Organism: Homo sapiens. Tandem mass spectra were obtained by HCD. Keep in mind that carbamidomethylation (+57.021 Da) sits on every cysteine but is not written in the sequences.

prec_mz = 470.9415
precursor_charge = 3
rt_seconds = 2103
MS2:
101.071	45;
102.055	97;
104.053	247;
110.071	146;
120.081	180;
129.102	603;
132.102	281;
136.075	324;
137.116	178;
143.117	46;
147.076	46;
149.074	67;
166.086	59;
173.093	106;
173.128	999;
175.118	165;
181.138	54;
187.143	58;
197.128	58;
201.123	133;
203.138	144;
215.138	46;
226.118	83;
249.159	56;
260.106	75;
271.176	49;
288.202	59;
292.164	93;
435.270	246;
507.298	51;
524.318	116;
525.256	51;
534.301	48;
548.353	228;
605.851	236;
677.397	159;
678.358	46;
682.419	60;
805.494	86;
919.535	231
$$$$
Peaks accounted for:
y1: 175.118
y2: 288.202
y3: 435.270
y4: 548.353
y5: 677.397
y6: 805.494
y7: 919.535
y8++: 524.318
y9++: 605.851
b2: 201.123
y2-NH3: 271.176
a2: 173.128
internal YK: 292.164
internal YKNK: 534.301
E immonium: 102.055
F immonium: 120.081
Y immonium: 136.075
Assignment: SLYKNKEIFLR 99%
Mods: none
Chemical formula: C66H107N17O17
Explained intensity: 57%
Backbone bonds with an ion: 9 of 10
Source protein: Endoplasmin (HSP90B1, P14625)
Measured neutral mass: 1409.803 Da